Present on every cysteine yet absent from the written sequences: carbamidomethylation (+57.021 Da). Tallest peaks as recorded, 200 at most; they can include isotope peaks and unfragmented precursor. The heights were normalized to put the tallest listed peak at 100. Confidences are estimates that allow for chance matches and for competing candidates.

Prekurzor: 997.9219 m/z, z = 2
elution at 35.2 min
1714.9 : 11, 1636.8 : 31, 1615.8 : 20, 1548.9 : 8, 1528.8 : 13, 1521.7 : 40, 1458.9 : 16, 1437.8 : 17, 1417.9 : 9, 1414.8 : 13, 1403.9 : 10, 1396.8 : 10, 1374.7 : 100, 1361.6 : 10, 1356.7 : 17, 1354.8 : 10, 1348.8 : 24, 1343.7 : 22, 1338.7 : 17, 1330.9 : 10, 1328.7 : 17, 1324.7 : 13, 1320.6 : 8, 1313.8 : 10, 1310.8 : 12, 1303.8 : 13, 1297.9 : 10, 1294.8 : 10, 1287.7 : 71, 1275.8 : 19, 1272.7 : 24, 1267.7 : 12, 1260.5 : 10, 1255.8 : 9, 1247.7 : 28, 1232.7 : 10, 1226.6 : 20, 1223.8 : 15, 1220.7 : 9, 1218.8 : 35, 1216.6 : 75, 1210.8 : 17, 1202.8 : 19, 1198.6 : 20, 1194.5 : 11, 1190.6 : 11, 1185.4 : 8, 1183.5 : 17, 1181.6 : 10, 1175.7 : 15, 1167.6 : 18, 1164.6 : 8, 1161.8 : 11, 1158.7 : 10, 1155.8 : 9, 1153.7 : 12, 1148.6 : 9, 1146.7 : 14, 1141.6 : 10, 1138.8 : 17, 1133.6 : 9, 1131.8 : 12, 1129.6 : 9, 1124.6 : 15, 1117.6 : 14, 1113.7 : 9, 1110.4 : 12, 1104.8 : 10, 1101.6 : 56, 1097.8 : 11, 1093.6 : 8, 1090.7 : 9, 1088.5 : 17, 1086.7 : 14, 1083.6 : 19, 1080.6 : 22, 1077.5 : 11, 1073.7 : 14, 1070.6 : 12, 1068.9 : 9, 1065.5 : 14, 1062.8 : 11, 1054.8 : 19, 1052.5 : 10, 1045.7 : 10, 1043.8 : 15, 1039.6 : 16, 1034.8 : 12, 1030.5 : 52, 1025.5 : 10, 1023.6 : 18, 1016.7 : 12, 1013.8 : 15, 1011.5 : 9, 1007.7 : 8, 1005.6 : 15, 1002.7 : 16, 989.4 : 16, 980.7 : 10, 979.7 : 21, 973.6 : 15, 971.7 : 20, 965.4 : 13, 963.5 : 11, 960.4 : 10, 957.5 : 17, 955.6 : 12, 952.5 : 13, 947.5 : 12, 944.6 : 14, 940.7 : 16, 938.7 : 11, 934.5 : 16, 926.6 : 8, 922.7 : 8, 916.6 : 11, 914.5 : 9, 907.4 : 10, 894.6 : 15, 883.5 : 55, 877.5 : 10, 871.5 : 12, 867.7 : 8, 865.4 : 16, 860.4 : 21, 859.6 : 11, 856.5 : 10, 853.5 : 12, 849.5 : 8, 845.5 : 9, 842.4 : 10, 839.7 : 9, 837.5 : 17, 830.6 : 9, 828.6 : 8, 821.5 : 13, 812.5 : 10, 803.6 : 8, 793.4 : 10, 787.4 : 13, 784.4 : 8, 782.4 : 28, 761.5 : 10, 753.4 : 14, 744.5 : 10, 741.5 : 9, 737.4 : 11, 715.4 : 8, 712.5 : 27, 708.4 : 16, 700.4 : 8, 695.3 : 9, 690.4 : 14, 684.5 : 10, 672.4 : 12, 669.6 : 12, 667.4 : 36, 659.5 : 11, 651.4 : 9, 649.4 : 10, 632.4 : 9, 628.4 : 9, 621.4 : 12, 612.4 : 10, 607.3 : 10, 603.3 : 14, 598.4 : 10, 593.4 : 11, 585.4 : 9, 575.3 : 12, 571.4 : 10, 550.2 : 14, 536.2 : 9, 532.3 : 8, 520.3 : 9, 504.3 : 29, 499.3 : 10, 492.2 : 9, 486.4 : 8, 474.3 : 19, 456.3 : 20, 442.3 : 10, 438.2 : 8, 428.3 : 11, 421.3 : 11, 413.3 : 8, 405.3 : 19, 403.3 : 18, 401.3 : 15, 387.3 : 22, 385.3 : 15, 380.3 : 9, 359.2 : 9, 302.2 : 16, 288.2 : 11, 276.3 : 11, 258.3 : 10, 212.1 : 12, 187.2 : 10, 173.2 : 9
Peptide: ATGEDFSADAFTDYVEEK
Estimated probability: 90%
Other contenders: -
Modified residues: none; Calculated monoisotopic mass: 1993.8429 Da; Precursor error: -6.8 ppm; Intensity explained: 28%; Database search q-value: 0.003; Residues the ladder does not order: A1-T2, G3-E4, F11-T12, E17-K18
Identified fragments:
  1374.7 y12
  1216.6 y10
  1287.7 y11
  1101.6 y9
  883.5 y7 or y15(2+)
  1030.5 y8
  1521.7 y13
  667.4 y5
  1636.8 y14
  504.3 y4
  782.4 y6
  387.3 y3-18
  456.3 b5-18
  474.3 b5
  1083.6 y9-18
  405.3 y3
  1356.7 y12-18
  865.4 y7-18
  708.4 b7
  603.3 b6-18
  690.4 b7-18
  965.4 b10
  212.1 b3-18
  621.4 b6
  276.3 y2
  649.4 y5-18
  359.2 b4
  173.2 b2
  486.4 y4-18

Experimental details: Conditions of this sample: run type: fraction series; organism: Candidatus Nanohaloarchaeum antarcticus with Halorubrum lacusprofundi (enrichment co-culture); material: cells (whole cell protein extract); extract: SDS-PAGE gel slice, in-gel trypsin digest; fraction: gel slice 52-95 kDa. The proteins were cleaved with trypsin. Data were collected on Orbitrap Fusion Lumos. Fragment masses are of low resolution, good to about 0.5 m/z.